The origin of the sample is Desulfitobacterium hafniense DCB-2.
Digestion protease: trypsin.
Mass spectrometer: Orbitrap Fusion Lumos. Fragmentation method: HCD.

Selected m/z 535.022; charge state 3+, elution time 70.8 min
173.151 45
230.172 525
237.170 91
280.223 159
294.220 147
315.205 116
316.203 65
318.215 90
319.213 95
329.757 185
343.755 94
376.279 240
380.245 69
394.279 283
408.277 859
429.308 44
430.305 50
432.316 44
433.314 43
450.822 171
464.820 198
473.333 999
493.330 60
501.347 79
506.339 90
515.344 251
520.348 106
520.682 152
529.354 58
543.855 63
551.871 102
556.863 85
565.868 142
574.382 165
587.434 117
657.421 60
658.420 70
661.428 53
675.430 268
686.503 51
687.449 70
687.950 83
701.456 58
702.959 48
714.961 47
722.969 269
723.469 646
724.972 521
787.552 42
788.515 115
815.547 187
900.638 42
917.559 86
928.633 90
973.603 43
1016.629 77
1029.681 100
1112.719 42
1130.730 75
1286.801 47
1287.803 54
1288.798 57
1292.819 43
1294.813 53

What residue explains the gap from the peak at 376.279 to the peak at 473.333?
For a gap of 97.054, the match is proline (P), with residue mass 97.053.

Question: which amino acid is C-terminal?
It is lysine (K).

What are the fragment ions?
473.333 = y2 | 408.277 = b3²⁺ | 230.172 = intact tag | 675.430 = y4 | 515.344 = b5²⁺ | 376.279 = y1 | 464.820 = b4²⁺ | 815.547 = b3 | 574.382 = y3 | 294.220 = b1²⁺ | 565.868 = b6²⁺ | 587.434 = b1 | 788.515 = y5 | 1029.681 = b5 | 343.755 = b2²⁺ | 237.170 = y2²⁺ | 506.339 = b5-H2O²⁺ | 928.633 = b4 | 917.559 = y6 | 556.863 = b6-H2O²⁺ | 1016.629 = y7 | 1130.730 = b6 | 657.421 = y4-H2O | 686.503 = b2 | 1112.719 = b6-H2O | 900.638 = a4 | 787.552 = a3

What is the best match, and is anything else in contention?
(+229.16)-K(+229.16)VEITTPK(+229.16) - firm, 99%

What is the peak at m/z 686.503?
The ion observed at m/z 686.503 is b2. It represents the first 2 residues (KV), charge 1+.

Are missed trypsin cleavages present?
n = 1; after K1.

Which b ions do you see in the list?
b1, b2, b3, b4, b5 and b6.

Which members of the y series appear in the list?
y1, y2, y3, y4, y5, y6 and y7.